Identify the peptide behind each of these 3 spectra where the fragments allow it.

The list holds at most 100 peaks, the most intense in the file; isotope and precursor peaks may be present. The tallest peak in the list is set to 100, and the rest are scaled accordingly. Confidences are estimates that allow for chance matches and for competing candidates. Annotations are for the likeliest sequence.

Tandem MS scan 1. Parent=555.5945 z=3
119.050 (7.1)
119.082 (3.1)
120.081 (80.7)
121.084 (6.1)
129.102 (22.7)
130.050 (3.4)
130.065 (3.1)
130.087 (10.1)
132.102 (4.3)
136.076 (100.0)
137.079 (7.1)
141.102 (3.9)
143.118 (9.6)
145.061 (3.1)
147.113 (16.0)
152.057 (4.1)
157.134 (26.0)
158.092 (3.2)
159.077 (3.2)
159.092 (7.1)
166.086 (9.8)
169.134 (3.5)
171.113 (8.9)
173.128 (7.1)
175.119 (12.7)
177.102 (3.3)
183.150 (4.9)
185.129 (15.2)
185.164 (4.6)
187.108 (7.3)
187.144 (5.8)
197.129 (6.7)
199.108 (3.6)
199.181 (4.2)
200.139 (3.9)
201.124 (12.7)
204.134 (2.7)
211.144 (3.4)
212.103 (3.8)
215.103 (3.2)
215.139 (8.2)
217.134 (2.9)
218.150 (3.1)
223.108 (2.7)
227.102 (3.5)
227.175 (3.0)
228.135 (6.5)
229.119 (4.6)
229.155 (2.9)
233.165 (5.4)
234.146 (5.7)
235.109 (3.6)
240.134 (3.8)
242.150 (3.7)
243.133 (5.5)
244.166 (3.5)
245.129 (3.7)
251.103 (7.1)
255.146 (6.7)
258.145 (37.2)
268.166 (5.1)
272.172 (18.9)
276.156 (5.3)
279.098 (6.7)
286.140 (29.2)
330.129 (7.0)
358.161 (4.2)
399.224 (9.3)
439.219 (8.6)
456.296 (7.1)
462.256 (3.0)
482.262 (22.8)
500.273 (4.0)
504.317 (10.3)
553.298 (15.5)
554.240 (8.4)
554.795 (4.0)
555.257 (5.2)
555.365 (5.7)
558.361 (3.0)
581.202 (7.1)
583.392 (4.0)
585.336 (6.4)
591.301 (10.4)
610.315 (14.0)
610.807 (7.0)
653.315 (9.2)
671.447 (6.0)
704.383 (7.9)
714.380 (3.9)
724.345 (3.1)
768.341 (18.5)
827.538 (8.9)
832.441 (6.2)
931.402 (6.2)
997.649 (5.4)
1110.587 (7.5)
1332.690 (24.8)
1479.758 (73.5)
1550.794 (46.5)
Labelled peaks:
* 129.102 = y1-18
* 130.087 = y1-17
* 136.076 = immonium Y
* 137.079 = immonium Y iso1
* 145.061 = a1
* 147.113 = y1
* 258.145 = a2
* 276.156 = y2
* 286.140 = b2
* 330.129 = int. DVD
* 399.224 = b3
* 439.219 = y3
* 482.262 = b4-18
* 500.273 = b4
* 553.298 = b5-18
* 653.315 = y5
* 768.341 = y6
* 931.402 = y7
Shortlist:
- [Carbamidomethyl]-DLLTAYYDVDYEK (favoured, 65%)
- D[Carbamidomethyl]LLTAYYDVDYEK (outside chance, 5%)
The site of the modification is ambiguous.

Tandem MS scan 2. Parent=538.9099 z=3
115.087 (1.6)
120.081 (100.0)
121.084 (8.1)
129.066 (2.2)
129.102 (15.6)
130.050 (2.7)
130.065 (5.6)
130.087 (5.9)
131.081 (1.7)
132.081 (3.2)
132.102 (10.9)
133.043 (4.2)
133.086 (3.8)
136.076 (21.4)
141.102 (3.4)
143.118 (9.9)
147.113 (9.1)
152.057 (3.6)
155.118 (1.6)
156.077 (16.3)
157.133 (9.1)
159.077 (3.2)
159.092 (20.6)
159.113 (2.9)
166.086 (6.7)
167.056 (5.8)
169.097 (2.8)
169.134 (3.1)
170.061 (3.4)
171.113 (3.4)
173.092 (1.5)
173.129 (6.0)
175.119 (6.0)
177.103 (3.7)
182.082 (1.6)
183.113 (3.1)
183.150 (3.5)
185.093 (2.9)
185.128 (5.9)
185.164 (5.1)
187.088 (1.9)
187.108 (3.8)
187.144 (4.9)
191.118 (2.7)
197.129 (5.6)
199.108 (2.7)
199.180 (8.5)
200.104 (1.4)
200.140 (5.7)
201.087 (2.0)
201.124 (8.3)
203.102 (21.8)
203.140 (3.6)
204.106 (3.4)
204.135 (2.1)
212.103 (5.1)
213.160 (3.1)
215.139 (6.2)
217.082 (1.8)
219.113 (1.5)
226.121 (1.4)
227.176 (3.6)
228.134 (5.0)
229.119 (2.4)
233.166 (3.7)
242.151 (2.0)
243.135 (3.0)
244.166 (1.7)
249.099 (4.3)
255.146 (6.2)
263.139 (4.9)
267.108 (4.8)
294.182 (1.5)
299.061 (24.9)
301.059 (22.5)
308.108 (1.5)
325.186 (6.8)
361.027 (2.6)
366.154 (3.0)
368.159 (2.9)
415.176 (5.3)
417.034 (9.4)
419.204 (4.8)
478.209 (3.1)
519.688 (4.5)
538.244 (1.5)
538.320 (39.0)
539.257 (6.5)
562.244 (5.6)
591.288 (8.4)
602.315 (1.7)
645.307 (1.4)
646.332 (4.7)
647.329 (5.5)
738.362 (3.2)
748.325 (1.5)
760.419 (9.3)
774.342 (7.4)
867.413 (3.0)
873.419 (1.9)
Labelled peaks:
* 120.081 = immonium F
* 121.084 = immonium F iso1
* 133.043 = immonium C(cam)
* 156.077 = y1
* 159.092 = immonium W
* 249.099 = b2-18
* 255.146 = y2
* 267.108 = b2
* 325.186 = int. PNL
* 415.176 = y3
* 478.209 = b4
* 562.244 = y4
* 591.288 = b5
* 738.362 = b6
* 748.325 = y5
Shortlist:
- EHPNLFEWFC[Carbamidomethyl]VH (secure, 98%)

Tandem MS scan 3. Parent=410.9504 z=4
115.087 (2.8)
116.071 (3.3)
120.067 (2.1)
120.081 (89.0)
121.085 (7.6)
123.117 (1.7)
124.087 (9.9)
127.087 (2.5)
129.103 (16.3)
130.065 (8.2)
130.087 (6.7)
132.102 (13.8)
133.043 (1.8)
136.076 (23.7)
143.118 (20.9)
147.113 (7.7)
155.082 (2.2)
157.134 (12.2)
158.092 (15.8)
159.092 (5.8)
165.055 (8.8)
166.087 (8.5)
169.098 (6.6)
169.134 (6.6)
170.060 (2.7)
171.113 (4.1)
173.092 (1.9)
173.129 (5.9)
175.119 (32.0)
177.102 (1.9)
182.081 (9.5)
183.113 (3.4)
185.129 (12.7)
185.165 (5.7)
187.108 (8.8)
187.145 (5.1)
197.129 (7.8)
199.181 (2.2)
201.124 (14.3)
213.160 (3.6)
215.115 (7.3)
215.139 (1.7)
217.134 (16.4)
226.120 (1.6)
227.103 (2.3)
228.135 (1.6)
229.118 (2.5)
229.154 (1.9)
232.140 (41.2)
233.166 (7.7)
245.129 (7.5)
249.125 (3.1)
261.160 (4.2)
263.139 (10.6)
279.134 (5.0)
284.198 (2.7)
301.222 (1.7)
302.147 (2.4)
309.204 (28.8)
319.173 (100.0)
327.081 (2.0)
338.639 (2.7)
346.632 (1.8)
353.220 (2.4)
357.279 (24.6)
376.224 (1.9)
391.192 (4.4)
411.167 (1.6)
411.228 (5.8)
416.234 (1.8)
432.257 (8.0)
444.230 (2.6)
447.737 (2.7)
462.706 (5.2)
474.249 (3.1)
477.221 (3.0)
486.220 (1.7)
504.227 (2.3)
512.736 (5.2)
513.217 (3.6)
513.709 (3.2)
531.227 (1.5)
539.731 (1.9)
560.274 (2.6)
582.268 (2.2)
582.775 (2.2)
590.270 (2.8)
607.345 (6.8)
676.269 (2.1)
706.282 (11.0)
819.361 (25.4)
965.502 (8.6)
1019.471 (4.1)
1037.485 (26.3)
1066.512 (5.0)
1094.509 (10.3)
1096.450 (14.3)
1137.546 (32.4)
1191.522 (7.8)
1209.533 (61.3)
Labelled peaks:
* 157.134 = a2
* 158.092 = y1-17
* 175.119 = y1
* 185.129 = b2
* 215.115 = y2-17
* 232.140 = y2
* 284.198 = b3
* 302.147 = y3-17
* 319.173 = y3
* 432.257 = y4
* 1019.471 = b10-18
* 1037.485 = b10
* 1066.512 = a11
* 1094.509 = b11
* 1191.522 = b12-18
* 1209.533 = b12
Shortlist:
- LAVEALSSLDGDLSGR + a calcium ion in place of two protons (+37.947 Da) (site open) (probable, 90%)

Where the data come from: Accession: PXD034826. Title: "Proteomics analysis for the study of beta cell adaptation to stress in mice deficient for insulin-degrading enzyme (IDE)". The sample was obtained from Mus musculus. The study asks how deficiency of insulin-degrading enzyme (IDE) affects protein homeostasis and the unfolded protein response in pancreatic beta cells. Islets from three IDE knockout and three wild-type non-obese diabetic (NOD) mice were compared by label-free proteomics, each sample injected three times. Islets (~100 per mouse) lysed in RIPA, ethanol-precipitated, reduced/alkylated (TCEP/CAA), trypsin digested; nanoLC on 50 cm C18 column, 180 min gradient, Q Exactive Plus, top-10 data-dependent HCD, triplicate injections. Digestion protease: trypsin. Processing: isotope clusters collapsed and converted to charge 1; other peaks left as measured.